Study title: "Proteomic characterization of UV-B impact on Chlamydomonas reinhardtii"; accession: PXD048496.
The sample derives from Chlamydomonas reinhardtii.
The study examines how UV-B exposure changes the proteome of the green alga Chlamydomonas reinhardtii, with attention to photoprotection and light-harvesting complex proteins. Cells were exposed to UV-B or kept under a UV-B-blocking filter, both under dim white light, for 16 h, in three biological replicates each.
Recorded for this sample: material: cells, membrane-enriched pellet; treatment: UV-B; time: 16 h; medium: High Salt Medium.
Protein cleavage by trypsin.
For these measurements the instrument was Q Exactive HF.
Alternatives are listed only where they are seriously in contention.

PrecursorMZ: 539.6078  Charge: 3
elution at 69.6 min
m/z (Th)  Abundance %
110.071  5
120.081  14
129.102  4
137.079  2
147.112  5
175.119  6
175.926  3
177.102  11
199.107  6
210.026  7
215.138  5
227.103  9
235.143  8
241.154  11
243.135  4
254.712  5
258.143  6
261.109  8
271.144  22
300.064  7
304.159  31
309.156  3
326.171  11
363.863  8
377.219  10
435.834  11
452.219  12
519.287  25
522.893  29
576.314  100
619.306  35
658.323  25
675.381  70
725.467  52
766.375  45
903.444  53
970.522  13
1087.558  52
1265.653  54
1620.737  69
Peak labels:
110.071  imm(H)
120.081  imm(F)
175.119  y1
177.102  a2
304.159  y2
326.171  internal-PEV
452.219  y7(2+)
619.306  y5
766.375  y6
903.444  y7
1087.558  y9
Best hit: GFPEVALHFVTDER
Conf.: 99%
Modified residues: none | Formula: C74H109N19O22 | Theoretical neutral mass: 1615.7995 Da | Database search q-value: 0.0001 | Order not shown by the fragments: G1-V5, A6-L7, V10-D12